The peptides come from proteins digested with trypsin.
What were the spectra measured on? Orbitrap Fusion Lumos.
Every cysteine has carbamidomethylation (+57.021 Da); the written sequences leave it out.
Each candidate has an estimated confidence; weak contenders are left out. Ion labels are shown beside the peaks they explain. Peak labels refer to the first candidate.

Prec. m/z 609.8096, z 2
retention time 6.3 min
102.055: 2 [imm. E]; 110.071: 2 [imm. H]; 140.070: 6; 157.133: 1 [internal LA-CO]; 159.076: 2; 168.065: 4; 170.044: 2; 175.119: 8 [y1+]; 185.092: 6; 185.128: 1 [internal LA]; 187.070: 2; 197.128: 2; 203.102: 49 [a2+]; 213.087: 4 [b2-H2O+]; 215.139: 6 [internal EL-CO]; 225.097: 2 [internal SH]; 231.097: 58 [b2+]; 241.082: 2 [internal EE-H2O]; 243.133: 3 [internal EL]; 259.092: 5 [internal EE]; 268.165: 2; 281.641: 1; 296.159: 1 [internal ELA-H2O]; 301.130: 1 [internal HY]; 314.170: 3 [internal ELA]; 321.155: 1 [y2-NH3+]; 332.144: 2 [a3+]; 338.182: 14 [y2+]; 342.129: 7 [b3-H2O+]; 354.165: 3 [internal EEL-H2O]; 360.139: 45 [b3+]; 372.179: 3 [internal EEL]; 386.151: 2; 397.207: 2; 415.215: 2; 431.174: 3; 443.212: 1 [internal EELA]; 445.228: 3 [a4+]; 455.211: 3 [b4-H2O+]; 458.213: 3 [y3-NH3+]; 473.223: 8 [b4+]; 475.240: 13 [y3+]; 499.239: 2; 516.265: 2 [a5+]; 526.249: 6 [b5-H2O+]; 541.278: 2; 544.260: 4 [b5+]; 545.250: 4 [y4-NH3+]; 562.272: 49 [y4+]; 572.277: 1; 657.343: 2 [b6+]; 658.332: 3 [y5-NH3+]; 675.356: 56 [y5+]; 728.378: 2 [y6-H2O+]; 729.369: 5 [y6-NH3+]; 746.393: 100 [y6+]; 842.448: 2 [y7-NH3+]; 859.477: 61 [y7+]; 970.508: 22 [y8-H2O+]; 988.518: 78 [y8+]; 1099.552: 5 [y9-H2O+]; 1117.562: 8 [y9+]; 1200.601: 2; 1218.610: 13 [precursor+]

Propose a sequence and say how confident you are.
TEELALSHYR (99%)

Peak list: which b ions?
b2, b3, b4, b5 and b6.

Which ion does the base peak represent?
Ion y6+ is the peak at m/z 746.393: the last 6 residues (ALSHYR), charge 1+.